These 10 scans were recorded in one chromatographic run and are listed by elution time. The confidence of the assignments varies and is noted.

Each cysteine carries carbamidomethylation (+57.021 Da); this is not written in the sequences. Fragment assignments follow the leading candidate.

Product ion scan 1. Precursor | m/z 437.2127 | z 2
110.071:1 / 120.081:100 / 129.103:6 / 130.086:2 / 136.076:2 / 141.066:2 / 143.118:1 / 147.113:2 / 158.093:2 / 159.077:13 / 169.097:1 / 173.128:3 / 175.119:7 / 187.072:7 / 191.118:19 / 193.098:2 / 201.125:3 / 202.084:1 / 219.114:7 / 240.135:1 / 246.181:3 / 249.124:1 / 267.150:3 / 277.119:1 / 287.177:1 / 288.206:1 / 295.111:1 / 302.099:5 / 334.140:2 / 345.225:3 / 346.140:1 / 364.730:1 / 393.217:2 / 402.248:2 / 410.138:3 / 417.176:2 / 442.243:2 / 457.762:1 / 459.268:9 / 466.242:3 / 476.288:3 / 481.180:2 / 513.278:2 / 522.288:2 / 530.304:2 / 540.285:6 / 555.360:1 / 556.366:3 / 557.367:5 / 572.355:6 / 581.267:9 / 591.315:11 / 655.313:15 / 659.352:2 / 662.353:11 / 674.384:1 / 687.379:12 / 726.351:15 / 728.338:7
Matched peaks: 120.081 = imm F | 129.103 = y1-H2O | 130.086 = y1-NH3 | 147.113 = y1 | 159.077 = internal-AD-CO | 187.072 = internal-AD | 191.118 = a2 | 219.114 = b2 | 246.181 = y2 | 295.111 = internal-FM[Oxidation] | 334.140 = b3 | 393.217 = y3 | 410.138 = internal-DFM[Oxidation] | 476.288 = y4-CH4SO | 540.285 = y4 | 591.315 = y5-CH4SO | 655.313 = y5 | 662.353 = y6-CH4SO | 726.351 = y6
Candidate sequences:
#1 FADFM[Oxidation]VK: 0.99
Intensity explained: 66%
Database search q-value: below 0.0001

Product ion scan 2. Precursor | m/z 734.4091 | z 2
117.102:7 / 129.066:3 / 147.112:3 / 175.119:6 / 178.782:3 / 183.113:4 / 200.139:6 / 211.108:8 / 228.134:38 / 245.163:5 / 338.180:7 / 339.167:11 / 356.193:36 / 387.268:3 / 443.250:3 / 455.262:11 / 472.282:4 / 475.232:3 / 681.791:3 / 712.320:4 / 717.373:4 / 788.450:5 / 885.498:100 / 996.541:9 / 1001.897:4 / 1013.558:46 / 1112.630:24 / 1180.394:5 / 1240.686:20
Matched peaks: 175.119 = y1 | 200.139 = a2 | 211.108 = b2-NH3 | 228.134 = b2 | 338.180 = b3-H2O | 339.167 = b3-NH3 | 356.193 = b3 | 387.268 = y3 | 443.250 = y8++ | 455.262 = b4 | 788.450 = y7 | 885.498 = y8 | 996.541 = y9-NH3 | 1013.558 = y9 | 1112.630 = y10 | 1240.686 = y11
Candidate sequences:
#1 VQQVQPAMQAVIR: 0.99
Intensity explained: 86%
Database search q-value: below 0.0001

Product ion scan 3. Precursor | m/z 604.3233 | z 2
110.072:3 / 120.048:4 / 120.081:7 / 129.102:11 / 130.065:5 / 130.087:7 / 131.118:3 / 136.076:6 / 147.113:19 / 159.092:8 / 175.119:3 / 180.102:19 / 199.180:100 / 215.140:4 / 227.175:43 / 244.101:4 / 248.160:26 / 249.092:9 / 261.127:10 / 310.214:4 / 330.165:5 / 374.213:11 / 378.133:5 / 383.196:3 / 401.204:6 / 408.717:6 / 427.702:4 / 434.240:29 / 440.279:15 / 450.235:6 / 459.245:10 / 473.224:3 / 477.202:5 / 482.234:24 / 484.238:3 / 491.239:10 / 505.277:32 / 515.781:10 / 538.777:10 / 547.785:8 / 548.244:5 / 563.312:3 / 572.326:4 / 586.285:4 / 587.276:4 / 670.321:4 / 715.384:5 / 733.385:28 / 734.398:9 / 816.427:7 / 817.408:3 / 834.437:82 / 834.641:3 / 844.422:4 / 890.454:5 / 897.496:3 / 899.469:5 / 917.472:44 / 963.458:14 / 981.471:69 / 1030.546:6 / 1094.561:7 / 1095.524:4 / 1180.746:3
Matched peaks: 129.102 = y1-H2O | 130.087 = y1-NH3 | 147.113 = y1 | 159.092 = imm W | 199.180 = a2 | 227.175 = b2 | 248.160 = y2 | 249.092 = internal-M[Oxidation]T | 261.127 = internal-LM[Oxidation] | 310.214 = b3-CH4SO | 330.165 = internal-TEV | 374.213 = b3 | 378.133 = internal-M[Oxidation]TE | 401.204 = internal-TEVA | 408.717 = y7-H2O++ | 434.240 = y3 | 477.202 = internal-M[Oxidation]TEV | 482.234 = y8-H2O++ | 491.239 = y8++ | 505.277 = y4 | 515.781 = y9-CH4SO++ | 538.777 = y9-H2O++ | 547.785 = y9++ | 572.326 = p-CH4SO++ | 586.285 = b5-H2O | 715.384 = y6-H2O | 733.385 = y6 | 816.427 = y7-H2O | 817.408 = y7-NH3 | 834.437 = y7 | 917.472 = y8-CH4SO | 963.458 = y8-H2O | 981.471 = y8 | 1094.561 = y9
Candidate sequences:
#1 LLM[Oxidation]TEVAWTK: 0.99
Intensity explained: 80%
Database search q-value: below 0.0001

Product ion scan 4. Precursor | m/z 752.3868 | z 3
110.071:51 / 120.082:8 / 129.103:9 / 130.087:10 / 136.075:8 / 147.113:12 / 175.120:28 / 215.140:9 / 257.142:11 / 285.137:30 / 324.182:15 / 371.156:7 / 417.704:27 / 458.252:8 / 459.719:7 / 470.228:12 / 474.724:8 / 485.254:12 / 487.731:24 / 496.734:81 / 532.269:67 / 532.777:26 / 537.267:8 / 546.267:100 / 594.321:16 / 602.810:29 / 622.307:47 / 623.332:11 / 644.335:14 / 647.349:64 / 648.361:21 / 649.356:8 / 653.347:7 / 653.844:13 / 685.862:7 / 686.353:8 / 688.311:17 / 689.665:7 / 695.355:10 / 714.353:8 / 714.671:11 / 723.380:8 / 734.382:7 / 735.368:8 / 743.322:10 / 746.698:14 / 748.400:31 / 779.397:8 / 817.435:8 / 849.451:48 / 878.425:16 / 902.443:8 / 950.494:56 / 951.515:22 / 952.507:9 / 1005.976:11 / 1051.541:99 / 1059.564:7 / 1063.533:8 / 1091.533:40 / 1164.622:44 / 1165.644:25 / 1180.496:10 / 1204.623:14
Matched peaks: 110.071 = imm H | 120.082 = imm F | 175.120 = y1 | 215.140 = internal-IT | 257.142 = a2 | 285.137 = b2 | 324.182 = y5++ | 371.156 = internal-PDTG | 417.704 = b7++ | 470.228 = internal-PDTGV | 485.254 = b4 | 487.731 = b9-H2O++ | 496.734 = b9++ | 537.267 = b10-H2O++ | 546.267 = b10++ | 594.321 = a5 | 602.810 = b11++ | 622.307 = b5 | 644.335 = b12-H2O++ | 647.349 = y5 | 746.698 = p-NH3+++ | 748.400 = y6 | 817.435 = y15++ | 849.451 = y7 | 950.494 = y8 | 1051.541 = y9 | 1059.564 = y19++ | 1063.533 = a10 | 1091.533 = b10 | 1164.622 = y10 | 1204.623 = b11
Candidate sequences:
#1 HFSIHPDTGVITTTTPFLDR: 0.99
Intensity explained: 69%
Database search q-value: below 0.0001

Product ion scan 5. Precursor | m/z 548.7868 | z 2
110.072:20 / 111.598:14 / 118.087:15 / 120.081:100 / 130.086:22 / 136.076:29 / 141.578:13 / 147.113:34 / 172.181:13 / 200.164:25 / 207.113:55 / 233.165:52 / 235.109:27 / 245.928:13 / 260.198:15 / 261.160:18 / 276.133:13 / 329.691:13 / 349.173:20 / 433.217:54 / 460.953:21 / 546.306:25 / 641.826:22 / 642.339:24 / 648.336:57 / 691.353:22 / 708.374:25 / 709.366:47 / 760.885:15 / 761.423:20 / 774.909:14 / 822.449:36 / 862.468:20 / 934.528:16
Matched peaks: 120.081 = imm F | 130.086 = y1-NH3 | 147.113 = y1 | 207.113 = a2 | 235.109 = b2 | 349.173 = y3 | 648.336 = y5 | 761.423 = y6 | 862.468 = y7
Candidate sequences:
#1 SFTIWLSDK: 0.99
Intensity explained: 38%
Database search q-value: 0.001

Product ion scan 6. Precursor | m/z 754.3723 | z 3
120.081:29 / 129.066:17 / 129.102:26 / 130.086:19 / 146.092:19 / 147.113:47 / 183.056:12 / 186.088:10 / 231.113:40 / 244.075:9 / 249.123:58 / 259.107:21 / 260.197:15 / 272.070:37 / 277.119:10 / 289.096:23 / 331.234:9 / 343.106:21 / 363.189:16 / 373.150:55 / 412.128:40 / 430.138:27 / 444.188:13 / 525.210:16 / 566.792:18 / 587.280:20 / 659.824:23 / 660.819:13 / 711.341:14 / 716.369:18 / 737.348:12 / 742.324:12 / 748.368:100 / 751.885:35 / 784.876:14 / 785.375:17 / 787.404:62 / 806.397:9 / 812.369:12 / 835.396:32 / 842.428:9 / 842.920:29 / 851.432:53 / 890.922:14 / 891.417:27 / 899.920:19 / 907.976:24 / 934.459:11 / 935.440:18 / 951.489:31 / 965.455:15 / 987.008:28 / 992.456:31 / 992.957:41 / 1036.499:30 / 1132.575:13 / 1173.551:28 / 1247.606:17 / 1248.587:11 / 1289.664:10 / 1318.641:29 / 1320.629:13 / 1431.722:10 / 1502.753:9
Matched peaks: 129.102 = y1-H2O | 130.086 = y1-NH3 | 147.113 = y1 | 260.197 = y2 | 272.070 = b2-NH3 | 289.096 = b2 | 331.234 = y3 | 343.106 = b3-NH3 | 430.138 = b4-NH3 | 566.792 = y10++ | 659.824 = y12++ | 716.369 = y13++ | 742.324 = b7-NH3 | 748.368 = p-H2O+++ | 751.885 = y14++ | 787.404 = y15++ | 812.369 = b8-H2O | 842.428 = y16-H2O++ | 842.920 = y16-NH3++ | 851.432 = y16++ | 891.417 = b17-H2O++ | 907.976 = y17++ | 951.489 = y18++ | 987.008 = y19++ | 992.456 = b19-H2O++ | 992.957 = b19-H2O++ 13C | 1132.575 = y10 | 1247.606 = y11 | 1318.641 = y12 | 1431.722 = y13 | 1502.753 = y14
Candidate sequences:
#1 QCASLQAAIADAEQRGEMALK: 0.99
Intensity explained: 56%
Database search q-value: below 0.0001
Probably co-isolated: EFNAETFTFHADICTLSEK/3 at m/z 754.01, with 277.119 = b2 | 363.189 = y3 | 737.348 = y6 | 965.455 = y8 | 1036.499 = y9 | 1173.551 = y10 | 1320.629 = y11

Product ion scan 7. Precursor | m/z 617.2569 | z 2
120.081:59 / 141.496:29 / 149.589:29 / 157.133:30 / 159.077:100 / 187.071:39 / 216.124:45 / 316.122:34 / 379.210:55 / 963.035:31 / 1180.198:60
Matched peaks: 159.077 = b2
Candidate sequences:
#1 SASGEDDPCAPK: 0.60
#2 something unlisted: 0.40

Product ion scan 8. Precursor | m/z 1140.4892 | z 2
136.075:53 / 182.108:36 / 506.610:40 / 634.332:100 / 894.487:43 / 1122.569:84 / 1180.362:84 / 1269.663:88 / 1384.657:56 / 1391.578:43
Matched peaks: 136.075 = imm Y | 634.332 = y5 | 894.487 = y7 | 1122.569 = y9 | 1269.663 = y10 | 1384.657 = y11
Candidate sequences:
#1 YANEDGDMDFNNFISCLVR: 0.90
Intensity explained: 67%
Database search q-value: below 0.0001

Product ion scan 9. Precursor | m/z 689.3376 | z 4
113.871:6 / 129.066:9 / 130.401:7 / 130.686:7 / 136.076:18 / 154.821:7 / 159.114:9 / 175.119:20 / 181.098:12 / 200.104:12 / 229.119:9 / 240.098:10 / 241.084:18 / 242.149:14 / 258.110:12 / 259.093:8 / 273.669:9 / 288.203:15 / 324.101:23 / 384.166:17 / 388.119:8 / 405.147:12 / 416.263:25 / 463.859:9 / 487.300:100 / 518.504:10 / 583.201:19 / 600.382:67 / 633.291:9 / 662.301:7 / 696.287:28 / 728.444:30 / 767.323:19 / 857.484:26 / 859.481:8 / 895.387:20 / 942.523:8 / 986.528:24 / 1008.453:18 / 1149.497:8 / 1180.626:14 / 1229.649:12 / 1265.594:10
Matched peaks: 136.076 = imm Y | 175.119 = y1 | 200.104 = internal-AQ | 229.119 = internal-VE | 240.098 = internal-QE-H2O | 241.084 = internal-EE-H2O | 242.149 = internal-QL | 258.110 = internal-QE | 259.093 = internal-EE | 288.203 = y2 | 324.101 = b2 | 405.147 = internal-QEM[Oxidation] | 416.263 = y3 | 487.300 = y4 | 583.201 = b4 | 600.382 = y5 | 696.287 = b5 | 728.444 = y6 | 767.323 = b6 | 857.484 = y7 | 895.387 = b7 | 986.528 = y8 | 1229.649 = y11
Candidate sequences:
#1 YCMQLAQIQEM[Oxidation]IGSVEEQLAQLR: 0.99
Intensity explained: 74%
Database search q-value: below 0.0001

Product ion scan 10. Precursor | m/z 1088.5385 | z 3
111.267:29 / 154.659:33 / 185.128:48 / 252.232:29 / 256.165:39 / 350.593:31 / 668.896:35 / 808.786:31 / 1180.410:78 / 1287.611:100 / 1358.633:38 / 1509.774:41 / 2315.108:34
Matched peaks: 185.128 = b2 | 256.165 = b3 | 1287.611 = y11 | 1358.633 = y12 | 2315.108 = y22-H2O
Candidate sequences:
#1 ALALGASTVM[Oxidation]MGSLLAATTEAPGEYFFSDGIR: 0.30
#2 ALALGASTVMM[Oxidation]GSLLAATTEAPGEYFFSDGIR: 0.30
#3 something unlisted: 0.40
Same sequence; the site is what is uncertain.

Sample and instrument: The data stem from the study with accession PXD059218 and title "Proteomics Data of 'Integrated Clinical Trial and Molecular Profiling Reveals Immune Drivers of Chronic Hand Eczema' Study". The sample comes from Homo sapiens. 4-mm lesional hand skin biopsies (or serum); trypsin digestion; label-free shotgun LC-MS/MS on an Orbitrap Exploris 480. Recorded for this sample: material: skin. Cleavage enzyme: trypsin. The peptide ions were fragmented by HCD; the mass spectrometer was Orbitrap Exploris 480.